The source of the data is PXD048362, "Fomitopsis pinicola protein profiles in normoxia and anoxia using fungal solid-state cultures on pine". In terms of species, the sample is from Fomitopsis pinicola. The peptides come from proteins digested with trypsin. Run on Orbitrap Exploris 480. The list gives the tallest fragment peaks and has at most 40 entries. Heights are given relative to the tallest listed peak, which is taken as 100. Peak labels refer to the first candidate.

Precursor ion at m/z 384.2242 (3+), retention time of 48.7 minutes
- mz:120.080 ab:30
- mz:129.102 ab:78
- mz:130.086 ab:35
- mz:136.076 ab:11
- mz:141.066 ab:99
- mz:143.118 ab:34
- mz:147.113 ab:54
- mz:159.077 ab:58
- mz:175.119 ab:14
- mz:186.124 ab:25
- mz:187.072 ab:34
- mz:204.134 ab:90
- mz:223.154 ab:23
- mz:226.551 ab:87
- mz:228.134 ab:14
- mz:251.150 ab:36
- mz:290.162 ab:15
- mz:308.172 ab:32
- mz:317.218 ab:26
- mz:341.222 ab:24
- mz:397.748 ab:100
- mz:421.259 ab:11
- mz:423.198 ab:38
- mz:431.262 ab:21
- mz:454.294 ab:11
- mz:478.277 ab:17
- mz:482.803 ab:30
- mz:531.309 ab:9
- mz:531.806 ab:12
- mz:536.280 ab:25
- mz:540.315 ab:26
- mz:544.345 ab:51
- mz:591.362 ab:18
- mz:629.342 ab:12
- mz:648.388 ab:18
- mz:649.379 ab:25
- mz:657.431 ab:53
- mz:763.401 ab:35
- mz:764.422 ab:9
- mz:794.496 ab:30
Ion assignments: y1 +K = 147.113, y2 +G = 204.134, y3 +I = 317.218, y4 +N = 431.262, y5 +L = 544.345, y6 +I = 657.431, y7 +H = 794.496, y7²⁺ = 397.748, y8²⁺ +I = 454.294, y9²⁺ +G = 482.803, y10²⁺ +D = 540.315, b2 +AD = 187.072, y1-H2O = 129.102, y1-NH3 = 130.086, y2-H2O = 186.124, y10-H2O²⁺ = 531.309, y10-NH3²⁺ = 531.806, a2 = 159.077, internal-IH-CO = 223.154, internal-LN = 228.134, internal-IH = 251.150, internal-GIH = 308.172, internal-GIHI = 421.259, internal-DGIH = 423.198, internal-HILN = 478.277
Matches: {"ADGIHILNIGK": 0.75, "ADGIHIINIGK": 0.25}
Observed mass: 1149.651 Da